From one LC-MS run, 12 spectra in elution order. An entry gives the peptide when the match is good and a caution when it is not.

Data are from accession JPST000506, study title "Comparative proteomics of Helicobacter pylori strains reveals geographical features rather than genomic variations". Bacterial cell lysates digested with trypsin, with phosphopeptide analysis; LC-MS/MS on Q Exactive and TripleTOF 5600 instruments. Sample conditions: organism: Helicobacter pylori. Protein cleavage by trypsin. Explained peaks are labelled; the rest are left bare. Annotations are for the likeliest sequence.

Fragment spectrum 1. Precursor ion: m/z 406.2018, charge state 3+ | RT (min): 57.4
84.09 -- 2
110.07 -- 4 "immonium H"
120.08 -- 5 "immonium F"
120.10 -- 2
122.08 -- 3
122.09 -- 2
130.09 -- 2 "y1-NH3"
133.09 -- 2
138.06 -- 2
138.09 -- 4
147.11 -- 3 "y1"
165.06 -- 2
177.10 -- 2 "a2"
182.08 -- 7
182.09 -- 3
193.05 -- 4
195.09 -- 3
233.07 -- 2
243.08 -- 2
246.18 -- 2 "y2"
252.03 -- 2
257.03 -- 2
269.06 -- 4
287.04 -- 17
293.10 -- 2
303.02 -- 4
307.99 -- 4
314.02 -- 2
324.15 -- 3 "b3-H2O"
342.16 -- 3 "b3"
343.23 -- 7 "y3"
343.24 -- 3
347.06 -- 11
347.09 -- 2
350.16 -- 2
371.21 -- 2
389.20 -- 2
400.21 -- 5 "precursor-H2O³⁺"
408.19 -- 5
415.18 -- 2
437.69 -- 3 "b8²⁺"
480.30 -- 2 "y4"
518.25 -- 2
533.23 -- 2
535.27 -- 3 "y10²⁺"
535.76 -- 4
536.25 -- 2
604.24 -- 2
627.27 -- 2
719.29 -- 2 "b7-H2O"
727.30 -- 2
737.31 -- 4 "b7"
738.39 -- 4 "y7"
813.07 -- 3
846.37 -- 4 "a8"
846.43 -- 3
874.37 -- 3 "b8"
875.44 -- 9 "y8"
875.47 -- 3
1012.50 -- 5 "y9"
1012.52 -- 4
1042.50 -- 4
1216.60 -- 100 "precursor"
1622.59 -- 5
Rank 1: FGHHGSNHPVK, probability 0.99
PTMs: none | Chemical formula: C54H77N19O14 | Calculated monoisotopic mass: 1215.5897 Da | Share of listed intensity explained: 54% | Protein's organism: Helicobacter pylori

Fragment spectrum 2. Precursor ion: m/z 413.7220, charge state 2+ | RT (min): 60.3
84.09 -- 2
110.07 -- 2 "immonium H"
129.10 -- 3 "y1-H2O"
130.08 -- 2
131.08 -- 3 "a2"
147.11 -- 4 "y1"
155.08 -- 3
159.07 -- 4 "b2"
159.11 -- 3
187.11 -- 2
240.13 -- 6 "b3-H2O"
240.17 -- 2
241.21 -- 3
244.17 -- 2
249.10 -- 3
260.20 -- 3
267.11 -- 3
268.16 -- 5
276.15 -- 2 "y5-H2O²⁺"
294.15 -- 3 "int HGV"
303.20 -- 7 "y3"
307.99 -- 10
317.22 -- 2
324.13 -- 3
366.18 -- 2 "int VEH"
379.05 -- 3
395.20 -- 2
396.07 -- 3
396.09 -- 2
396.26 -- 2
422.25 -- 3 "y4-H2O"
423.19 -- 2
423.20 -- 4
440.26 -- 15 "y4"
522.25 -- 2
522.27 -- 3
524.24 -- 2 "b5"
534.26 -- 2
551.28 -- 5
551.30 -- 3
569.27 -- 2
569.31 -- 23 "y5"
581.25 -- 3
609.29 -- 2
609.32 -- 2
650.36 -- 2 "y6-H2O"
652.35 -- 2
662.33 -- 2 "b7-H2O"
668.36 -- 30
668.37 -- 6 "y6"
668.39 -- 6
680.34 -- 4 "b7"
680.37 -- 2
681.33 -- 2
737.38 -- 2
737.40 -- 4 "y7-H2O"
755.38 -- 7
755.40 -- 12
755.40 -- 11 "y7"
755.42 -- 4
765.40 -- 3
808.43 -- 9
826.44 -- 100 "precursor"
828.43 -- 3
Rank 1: ASVEHGVK, probability 0.99
PTMs: none | Chemical formula: C35H59N11O12 | Calculated monoisotopic mass: 825.4345 Da | Share of listed intensity explained: 55% | Protein's organism: Helicobacter pylori

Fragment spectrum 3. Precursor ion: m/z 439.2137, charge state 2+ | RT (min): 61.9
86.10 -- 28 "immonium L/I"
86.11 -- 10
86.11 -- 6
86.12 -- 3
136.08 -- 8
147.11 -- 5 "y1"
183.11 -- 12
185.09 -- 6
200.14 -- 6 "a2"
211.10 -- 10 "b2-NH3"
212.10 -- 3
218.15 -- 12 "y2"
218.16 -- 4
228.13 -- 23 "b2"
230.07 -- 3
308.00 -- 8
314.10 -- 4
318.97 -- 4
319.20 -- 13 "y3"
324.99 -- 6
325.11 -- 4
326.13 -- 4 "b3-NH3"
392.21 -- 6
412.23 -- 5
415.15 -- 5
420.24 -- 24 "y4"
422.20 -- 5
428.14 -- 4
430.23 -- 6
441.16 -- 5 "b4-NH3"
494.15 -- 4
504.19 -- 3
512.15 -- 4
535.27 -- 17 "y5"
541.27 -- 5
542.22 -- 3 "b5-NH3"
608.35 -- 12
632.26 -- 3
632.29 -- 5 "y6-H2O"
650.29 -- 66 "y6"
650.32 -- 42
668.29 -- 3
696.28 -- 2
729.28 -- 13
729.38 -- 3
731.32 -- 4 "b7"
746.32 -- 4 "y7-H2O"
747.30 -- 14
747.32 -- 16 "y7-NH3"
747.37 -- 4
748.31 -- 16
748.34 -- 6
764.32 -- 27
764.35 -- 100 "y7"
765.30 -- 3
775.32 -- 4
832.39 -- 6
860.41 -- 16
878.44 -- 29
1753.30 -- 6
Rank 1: LNDDTTAK, probability 0.99
PTMs: none | Chemical formula: C35H60N10O16 | Calculated monoisotopic mass: 876.4189 Da | Share of listed intensity explained: 51% | Protein's organism: Helicobacter pylori

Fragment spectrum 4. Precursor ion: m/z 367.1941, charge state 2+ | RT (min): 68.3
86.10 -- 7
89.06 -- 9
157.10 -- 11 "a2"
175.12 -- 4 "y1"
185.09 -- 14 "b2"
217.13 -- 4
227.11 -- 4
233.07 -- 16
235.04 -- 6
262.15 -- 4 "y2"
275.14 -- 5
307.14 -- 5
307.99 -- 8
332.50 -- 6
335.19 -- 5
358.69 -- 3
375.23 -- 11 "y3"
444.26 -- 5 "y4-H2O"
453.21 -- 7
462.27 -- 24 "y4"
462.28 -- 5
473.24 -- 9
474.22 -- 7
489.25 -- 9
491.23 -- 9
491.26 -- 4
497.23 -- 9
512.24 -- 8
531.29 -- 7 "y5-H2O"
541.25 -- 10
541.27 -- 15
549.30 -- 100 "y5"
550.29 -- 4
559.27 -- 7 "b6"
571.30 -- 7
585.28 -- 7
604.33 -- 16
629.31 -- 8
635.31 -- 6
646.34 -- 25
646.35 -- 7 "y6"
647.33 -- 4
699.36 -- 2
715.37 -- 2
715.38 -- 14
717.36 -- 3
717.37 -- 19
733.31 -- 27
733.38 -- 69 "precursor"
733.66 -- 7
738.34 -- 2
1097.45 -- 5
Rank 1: SPSSISR, probability 0.99
PTMs: none | Chemical formula: C29H52N10O12 | Calculated monoisotopic mass: 732.3766 Da | Share of listed intensity explained: 44%

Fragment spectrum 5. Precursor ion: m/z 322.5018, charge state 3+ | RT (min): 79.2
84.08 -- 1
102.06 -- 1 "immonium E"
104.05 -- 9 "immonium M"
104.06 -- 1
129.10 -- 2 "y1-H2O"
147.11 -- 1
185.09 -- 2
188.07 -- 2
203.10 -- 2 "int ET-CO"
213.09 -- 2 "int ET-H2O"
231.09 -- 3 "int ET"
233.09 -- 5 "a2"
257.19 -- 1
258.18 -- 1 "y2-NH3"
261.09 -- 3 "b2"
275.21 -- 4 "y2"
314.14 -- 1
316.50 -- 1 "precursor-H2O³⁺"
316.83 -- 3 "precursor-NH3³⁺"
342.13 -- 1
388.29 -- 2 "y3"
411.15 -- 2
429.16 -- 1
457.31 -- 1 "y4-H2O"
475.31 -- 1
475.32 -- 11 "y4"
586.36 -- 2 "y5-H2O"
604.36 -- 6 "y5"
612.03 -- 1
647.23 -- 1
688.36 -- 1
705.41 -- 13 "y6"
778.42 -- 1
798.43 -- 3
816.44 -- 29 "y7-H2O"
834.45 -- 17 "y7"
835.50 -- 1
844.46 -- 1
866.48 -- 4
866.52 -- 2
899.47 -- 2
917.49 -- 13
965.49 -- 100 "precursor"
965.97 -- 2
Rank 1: METESLKK, probability 0.99
PTMs: none | Chemical formula: C40H72N10O15S | Calculated monoisotopic mass: 964.4899 Da | Share of listed intensity explained: 82%

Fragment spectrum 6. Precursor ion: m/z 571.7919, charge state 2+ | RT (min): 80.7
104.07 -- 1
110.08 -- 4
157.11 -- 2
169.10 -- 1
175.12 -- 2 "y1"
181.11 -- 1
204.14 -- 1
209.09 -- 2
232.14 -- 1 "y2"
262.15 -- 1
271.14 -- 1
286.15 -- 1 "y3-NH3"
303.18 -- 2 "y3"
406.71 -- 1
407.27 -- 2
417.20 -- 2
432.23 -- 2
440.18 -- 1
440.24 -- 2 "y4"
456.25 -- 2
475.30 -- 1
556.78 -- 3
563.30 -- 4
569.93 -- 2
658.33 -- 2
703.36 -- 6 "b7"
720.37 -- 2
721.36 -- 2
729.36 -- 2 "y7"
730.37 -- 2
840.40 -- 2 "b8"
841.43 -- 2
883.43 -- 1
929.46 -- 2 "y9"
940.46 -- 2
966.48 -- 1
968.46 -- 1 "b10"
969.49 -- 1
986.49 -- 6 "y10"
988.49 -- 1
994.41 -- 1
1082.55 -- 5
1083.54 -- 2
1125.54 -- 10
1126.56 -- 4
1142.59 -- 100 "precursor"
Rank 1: RGSISMAHAGR, probability 0.45; alternatively RGSLSMAHAGR, probability 0.45
The I/L forms fit the peaks equally well.

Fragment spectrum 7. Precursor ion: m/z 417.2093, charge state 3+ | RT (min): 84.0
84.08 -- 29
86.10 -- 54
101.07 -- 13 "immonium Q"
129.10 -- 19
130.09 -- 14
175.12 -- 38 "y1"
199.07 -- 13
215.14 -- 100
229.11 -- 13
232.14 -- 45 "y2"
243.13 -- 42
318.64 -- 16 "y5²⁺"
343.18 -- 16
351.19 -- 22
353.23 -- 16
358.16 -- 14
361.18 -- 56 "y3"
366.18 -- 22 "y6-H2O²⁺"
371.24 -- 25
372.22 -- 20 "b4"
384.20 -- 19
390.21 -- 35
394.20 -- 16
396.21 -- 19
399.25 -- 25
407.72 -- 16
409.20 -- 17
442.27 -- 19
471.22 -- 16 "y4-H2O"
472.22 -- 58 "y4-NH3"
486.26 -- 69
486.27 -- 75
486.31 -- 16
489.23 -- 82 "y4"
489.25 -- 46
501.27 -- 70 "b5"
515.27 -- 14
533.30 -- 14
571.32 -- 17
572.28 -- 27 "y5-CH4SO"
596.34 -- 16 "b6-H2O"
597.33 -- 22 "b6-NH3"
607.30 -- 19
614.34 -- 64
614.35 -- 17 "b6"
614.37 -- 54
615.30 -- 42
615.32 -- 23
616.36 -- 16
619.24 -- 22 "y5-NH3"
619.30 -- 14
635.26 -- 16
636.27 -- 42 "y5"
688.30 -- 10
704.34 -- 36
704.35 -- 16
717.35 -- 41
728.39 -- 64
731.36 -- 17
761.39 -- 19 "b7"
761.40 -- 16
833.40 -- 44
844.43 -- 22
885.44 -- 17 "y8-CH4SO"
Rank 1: KTAAELM(+15.99)QEGR, probability 0.99
PTMs: oxidation on M7 | Chemical formula: C50H88N16O19S | Calculated monoisotopic mass: 1248.6132 Da | Share of listed intensity explained: 32% | Protein's organism: Helicobacter pylori

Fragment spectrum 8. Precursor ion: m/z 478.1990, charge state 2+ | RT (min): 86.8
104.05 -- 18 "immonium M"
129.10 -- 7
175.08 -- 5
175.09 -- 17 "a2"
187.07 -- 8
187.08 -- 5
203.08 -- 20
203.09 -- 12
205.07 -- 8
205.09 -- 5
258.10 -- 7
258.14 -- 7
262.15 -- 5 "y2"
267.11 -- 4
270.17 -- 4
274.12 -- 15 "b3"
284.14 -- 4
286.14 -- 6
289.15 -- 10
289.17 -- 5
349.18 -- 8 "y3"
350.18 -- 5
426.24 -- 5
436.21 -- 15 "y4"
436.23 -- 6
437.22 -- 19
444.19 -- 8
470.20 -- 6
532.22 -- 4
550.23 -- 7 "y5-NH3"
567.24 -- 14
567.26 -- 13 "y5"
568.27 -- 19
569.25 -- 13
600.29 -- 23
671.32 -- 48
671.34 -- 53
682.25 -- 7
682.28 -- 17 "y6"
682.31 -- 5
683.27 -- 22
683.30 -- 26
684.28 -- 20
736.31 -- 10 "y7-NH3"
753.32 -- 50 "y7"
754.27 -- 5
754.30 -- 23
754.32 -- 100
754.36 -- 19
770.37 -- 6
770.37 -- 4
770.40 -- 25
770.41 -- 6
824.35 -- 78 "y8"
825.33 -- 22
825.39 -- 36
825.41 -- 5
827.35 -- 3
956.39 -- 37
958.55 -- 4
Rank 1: MAADMSSSR, probability 0.99
PTMs: none | Chemical formula: C35H62N12O15S2 | Calculated monoisotopic mass: 954.3899 Da | Share of listed intensity explained: 26%

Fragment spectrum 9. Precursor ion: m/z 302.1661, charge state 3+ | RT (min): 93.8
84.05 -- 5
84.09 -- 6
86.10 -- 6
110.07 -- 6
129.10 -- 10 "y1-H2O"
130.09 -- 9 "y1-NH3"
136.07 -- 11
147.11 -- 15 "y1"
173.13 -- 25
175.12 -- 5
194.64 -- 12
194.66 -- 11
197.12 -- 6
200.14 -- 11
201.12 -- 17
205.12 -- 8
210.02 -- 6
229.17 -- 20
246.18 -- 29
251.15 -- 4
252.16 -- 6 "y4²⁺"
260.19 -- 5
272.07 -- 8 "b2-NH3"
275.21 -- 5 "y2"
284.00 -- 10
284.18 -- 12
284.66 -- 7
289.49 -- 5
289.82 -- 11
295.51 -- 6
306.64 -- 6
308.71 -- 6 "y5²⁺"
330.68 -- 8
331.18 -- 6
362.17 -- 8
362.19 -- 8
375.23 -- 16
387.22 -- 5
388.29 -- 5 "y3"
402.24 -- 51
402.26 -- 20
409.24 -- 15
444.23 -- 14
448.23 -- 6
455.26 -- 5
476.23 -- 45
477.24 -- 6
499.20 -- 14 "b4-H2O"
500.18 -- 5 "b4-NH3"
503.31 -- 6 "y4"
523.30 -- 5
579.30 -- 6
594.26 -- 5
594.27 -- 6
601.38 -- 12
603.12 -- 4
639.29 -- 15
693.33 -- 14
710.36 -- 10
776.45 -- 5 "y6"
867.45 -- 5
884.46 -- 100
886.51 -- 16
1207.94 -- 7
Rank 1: QC(+57.02)LDLKK, probability 0.90
PTMs: carbamidomethylation on C2 | Chemical formula: C38H69N11O12S | Calculated monoisotopic mass: 903.4848 Da | Share of listed intensity explained: 12% | Protein's organism: Helicobacter pylori

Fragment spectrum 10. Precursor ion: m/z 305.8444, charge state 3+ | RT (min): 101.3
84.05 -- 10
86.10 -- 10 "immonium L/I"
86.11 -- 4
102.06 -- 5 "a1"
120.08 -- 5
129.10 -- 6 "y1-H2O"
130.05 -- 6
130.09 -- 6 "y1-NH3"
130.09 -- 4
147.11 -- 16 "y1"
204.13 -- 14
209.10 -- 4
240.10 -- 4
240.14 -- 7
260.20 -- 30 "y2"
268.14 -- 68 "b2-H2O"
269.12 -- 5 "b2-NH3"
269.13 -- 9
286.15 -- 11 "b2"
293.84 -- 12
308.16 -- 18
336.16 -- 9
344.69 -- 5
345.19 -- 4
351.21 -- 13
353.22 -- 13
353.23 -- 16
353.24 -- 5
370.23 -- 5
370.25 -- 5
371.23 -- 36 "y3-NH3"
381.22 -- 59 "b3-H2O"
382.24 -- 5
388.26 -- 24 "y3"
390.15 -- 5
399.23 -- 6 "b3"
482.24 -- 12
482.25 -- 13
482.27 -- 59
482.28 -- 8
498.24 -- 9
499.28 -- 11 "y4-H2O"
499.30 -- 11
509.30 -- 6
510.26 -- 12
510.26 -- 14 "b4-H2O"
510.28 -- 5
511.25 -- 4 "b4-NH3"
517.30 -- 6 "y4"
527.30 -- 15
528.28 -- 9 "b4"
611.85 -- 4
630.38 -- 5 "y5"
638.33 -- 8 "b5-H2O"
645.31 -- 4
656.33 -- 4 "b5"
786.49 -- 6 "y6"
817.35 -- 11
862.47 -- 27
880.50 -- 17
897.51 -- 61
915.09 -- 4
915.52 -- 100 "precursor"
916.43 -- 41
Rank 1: ERLEQLK, probability 0.75; alternatively ERIEQLK, probability 0.25
The I/L forms fit the peaks equally well.

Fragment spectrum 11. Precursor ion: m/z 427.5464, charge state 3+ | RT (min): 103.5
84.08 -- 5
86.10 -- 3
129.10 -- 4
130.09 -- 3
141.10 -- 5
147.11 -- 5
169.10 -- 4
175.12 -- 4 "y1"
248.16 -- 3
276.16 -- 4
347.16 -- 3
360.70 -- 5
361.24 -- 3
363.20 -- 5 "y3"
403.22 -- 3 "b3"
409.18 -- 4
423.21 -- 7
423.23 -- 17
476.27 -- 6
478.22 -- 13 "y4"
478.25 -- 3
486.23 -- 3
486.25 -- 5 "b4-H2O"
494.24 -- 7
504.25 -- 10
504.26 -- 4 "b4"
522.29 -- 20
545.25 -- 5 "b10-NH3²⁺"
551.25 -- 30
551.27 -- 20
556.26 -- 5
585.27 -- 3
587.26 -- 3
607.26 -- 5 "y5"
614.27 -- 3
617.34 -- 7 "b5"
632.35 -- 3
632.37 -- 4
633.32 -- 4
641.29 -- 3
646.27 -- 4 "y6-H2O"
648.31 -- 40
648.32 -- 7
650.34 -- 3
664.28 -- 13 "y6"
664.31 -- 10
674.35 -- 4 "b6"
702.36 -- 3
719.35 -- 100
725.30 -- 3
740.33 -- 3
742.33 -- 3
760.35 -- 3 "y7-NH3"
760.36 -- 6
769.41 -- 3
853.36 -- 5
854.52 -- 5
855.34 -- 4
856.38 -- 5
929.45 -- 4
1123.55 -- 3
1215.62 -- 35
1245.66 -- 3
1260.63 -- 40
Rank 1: RM(+15.99)VTLGEDTSR, probability 0.90
PTMs: oxidation on M2 | Chemical formula: C50H89N17O20S | Calculated monoisotopic mass: 1279.6190 Da | Share of listed intensity explained: 13%

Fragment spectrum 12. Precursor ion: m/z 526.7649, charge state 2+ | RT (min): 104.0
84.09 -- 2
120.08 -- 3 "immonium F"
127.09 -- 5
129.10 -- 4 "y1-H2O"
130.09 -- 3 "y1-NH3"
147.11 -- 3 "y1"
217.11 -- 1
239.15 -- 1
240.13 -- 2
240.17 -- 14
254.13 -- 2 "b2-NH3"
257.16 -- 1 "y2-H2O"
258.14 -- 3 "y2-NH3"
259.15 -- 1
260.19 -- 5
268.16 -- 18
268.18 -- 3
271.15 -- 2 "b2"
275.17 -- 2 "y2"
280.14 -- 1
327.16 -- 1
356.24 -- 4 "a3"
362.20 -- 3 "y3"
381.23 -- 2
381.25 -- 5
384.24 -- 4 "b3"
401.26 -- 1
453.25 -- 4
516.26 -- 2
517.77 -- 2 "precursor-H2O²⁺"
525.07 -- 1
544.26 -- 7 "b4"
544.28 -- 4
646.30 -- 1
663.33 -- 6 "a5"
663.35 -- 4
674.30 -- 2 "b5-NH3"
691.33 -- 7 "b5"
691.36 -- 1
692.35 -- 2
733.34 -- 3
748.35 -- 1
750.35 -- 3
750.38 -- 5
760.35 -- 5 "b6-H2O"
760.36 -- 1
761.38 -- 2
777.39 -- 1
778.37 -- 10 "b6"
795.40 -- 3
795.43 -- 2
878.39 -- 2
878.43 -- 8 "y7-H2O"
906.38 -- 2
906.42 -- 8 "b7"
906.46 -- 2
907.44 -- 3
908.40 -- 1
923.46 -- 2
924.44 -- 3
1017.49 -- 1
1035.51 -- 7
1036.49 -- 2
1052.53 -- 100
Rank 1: RNIC(+57.02)FSQK, probability 0.99
PTMs: carbamidomethylation on C4 | Chemical formula: C44H73N15O13S | Calculated monoisotopic mass: 1051.5233 Da | Share of listed intensity explained: 28%